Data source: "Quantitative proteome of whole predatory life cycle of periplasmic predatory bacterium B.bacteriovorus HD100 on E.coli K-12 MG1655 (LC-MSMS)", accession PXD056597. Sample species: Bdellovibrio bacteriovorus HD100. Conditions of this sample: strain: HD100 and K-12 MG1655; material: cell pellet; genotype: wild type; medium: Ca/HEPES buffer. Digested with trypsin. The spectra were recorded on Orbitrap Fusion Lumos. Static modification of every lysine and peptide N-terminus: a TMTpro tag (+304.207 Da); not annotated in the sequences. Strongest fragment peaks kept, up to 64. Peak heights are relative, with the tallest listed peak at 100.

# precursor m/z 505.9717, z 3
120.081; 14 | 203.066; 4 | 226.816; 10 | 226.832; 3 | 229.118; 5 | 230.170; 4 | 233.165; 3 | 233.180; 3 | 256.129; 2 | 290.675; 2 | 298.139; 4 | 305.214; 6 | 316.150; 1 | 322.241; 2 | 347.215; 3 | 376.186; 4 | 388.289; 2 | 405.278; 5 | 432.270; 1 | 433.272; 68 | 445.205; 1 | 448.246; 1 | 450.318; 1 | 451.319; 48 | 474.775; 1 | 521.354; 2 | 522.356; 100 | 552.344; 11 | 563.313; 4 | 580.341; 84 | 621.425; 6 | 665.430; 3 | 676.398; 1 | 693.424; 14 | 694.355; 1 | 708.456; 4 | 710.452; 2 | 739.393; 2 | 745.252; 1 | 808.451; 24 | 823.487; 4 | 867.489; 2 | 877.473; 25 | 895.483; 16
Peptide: QFLDSVAK
Estimated probability: 99%
Also possible: n/a
Modifications: only the fixed ones
Explained intensity: 91%
Bond coverage: 7 of 7
Protein: Chalcone isomerase domain-containing protein (Bd1761, Q6MM80)
Species: Bdellovibrio bacteriovorus
Residues the ladder does not order: none
Assignments:
- 522.356: y2
- 580.341: b2
- 433.272: b1
- 451.319: y1
- 877.473: b5-18
- 808.451: b4
- 895.483: b5
- 693.424: b3
- 120.081: F immonium
- 552.344: a2
- 305.214: cleaved tag
- 621.425: y3
- 405.278: a1
- 229.118: int(LD)
- 823.487: y5
- 203.066: int(DS)
- 708.456: y4
- 376.186: int(FLD)
- 563.313: b2-17
- 298.139: int(LDS-18)
- 665.430: a3
- 867.489: a5
- 676.398: b3-17
- 316.150: int(LDS)